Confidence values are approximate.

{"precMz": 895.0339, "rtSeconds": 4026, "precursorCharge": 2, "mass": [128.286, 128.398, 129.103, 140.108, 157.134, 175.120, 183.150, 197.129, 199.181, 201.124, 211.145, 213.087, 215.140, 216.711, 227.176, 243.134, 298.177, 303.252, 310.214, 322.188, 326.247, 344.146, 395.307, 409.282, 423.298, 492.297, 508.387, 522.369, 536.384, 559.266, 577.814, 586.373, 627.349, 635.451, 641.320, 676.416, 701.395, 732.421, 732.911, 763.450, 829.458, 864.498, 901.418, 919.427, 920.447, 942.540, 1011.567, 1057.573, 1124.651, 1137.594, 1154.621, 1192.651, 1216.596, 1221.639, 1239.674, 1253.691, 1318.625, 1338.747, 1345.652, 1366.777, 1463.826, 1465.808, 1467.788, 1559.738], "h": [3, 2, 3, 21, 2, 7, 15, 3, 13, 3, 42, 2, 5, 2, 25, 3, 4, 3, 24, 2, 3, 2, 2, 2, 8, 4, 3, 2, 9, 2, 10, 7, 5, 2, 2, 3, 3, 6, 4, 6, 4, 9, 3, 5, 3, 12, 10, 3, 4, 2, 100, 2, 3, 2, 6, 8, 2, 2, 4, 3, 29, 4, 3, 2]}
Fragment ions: {"175.12": "y1", "586.37": "y5", "701.40": "y6", "829.46": "y7", "942.54": "y8", "1057.57": "y9", "1154.62": "y10", "577.81": "y10++", "1253.69": "y11", "627.35": "y11++", "1366.78": "y12", "1463.83": "y13", "732.42": "y13++", "227.18": "b2", "326.25": "b3", "423.30": "b4", "536.38": "b5", "635.45": "b6", "1137.59": "y10-NH3", "199.18": "a2", "508.39": "a5", "183.15": "int(PL-CO)", "197.13": "int(VP)", "211.15": "int(PL)", "213.09": "int(PD)", "310.21": "int(LVP)", "409.28": "int(VPLV)"}
Shortlist:
1. LLVPLVPDLQDVAQLR (0.99)
Chemical formula: C82H141N21O23
Error: +1.3 ppm
Bond coverage: 11 of 15
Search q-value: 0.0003
Protein's organism: Homo sapiens
Order taken from the database: V12-L15

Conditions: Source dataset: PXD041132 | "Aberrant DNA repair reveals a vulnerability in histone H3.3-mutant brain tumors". Organism(s): Homo sapiens. Conditions of this sample: strain: U2OS; material: cells (histone gel bands from total extract). Digestion enzyme: trypsin. Measured on Q Exactive HF (HCD).